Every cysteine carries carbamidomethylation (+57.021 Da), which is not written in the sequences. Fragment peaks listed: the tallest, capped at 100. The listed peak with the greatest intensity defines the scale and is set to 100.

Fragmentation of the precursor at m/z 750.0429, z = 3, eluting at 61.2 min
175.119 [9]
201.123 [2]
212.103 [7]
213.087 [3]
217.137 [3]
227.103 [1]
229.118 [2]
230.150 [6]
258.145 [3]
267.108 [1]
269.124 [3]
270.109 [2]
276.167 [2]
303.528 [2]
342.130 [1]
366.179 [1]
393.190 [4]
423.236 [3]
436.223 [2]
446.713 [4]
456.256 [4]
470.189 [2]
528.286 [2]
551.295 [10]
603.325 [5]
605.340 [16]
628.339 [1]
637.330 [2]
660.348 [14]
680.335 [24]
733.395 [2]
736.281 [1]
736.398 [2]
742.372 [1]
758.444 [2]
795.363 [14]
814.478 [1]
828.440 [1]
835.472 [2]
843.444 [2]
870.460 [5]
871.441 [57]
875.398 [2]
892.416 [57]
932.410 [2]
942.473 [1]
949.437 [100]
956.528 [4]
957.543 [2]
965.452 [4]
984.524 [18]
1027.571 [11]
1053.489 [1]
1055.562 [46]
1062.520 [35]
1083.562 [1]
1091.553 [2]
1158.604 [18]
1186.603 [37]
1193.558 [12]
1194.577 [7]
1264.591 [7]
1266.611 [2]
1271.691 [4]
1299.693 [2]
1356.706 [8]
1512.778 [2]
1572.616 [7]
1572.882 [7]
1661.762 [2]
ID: ARVEFGPNLAMLGPDEQFTR
Est. probability: 0.99
PTMs: none
Calculated mass: 2247.1106 Da
Mass error: -1.7 ppm
Bonds covered: 15 of 19
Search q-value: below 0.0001
Neutral mass: 2247.107 Da
Ion assignments: 175.12 = y1, 201.12 = int(VE-CO), 212.10 = int(PN), 213.09 = int(PD), 229.12 = int(VE), 269.12 = int(GPN), 270.11 = int(GPD), 276.17 = y2, 342.13 = int(PDE), 423.24 = y3, 436.22 = b8²⁺, 446.71 = y7²⁺, 456.26 = b4, 470.19 = int(PDEQ), 528.29 = b10²⁺, 551.30 = y4, 603.33 = b5, 660.35 = b6, 680.34 = y5, 795.36 = y6, 843.44 = a8, 871.44 = b8, 892.42 = y7, 932.41 = y8-NH3, 949.44 = y8, 956.53 = a9, 984.52 = b9, 1027.57 = a10, 1055.56 = b10, 1062.52 = y9, 1158.60 = a11, 1186.60 = b11, 1193.56 = y10, 1264.59 = y11, 1271.69 = a12, 1299.69 = b12, 1356.71 = b13

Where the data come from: Sample from Schistosoma mansoni. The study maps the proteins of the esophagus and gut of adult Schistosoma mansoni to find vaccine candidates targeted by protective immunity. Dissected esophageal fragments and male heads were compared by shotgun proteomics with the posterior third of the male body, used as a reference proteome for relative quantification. Sample details: material: esophageal fragment; time: adult, 45 days after mouse infection. Digest: trypsin.